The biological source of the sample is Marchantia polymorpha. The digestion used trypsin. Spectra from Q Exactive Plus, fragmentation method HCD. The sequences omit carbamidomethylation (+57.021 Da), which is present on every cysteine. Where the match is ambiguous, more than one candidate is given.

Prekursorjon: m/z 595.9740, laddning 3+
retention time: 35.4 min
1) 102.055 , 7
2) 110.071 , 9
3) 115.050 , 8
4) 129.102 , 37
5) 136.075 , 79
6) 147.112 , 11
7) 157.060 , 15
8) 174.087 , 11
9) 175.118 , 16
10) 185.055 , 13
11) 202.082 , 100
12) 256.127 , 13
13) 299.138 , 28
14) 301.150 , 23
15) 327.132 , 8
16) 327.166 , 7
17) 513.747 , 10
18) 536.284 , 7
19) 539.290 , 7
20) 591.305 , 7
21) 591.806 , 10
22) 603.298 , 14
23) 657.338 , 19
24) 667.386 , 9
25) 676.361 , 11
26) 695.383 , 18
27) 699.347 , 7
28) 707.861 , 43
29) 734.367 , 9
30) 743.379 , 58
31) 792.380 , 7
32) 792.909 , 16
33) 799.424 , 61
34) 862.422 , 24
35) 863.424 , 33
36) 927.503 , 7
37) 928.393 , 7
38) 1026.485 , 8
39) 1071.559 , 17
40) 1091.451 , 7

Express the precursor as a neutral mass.
Taking the proton mass 1.00728 off the m/z and then multiplying by 3 gives 1784.900 Da.

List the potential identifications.
1. SNVATNQGSKPVWNQR, 99%

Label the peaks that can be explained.
mz,ion
202.082,b2
799.424,y6
743.379,y13²⁺
707.861,y12²⁺
301.150,b3
657.338,y11²⁺
1071.559,y9
792.909,y14²⁺
175.118,y1
603.298,y4
185.055,b2-NH3
174.087,a2
591.806,y10-NH3²⁺
734.367,y13-H2O²⁺
536.284,y9²⁺
699.347,y12-NH3²⁺
591.305,y10-H2O²⁺

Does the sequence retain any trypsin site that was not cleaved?
No missed sites.

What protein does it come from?
C2 domain-containing protein (AXG93_3986s1000, A0A176VSQ6), residues 57 to 72.